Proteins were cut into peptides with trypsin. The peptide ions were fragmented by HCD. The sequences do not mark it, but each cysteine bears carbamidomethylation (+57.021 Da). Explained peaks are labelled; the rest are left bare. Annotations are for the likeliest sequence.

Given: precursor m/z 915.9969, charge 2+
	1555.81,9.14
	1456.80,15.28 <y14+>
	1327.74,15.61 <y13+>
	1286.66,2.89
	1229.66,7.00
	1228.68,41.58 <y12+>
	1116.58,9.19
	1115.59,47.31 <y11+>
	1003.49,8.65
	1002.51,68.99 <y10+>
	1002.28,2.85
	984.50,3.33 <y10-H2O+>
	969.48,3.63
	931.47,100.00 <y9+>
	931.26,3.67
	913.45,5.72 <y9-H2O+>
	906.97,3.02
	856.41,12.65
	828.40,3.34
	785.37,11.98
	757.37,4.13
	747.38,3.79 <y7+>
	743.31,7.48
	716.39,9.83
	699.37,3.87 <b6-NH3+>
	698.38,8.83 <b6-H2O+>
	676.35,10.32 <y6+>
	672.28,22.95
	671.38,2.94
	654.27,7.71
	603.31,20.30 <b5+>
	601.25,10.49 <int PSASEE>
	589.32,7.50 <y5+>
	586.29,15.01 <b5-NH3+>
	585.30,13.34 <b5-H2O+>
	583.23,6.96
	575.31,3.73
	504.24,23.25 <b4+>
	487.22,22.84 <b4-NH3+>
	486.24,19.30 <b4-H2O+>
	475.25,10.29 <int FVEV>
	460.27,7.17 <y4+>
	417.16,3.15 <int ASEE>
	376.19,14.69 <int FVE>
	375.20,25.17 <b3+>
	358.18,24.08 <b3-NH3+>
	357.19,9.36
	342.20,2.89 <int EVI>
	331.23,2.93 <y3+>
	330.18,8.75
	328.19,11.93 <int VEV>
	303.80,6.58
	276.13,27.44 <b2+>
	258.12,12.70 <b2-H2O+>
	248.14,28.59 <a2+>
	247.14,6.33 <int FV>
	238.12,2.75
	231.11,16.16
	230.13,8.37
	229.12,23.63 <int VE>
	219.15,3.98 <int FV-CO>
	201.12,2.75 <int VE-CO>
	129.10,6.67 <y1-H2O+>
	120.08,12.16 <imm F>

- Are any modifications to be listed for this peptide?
  The answer is no.

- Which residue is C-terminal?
  Lysine (K)

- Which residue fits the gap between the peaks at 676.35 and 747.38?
  The gap amounts to 71.03; the matching residue is alanine (A) at residue mass 71.04.

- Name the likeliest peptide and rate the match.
  QFVEVIIAPSASEEALK
Confidence in the match: near certain, 99%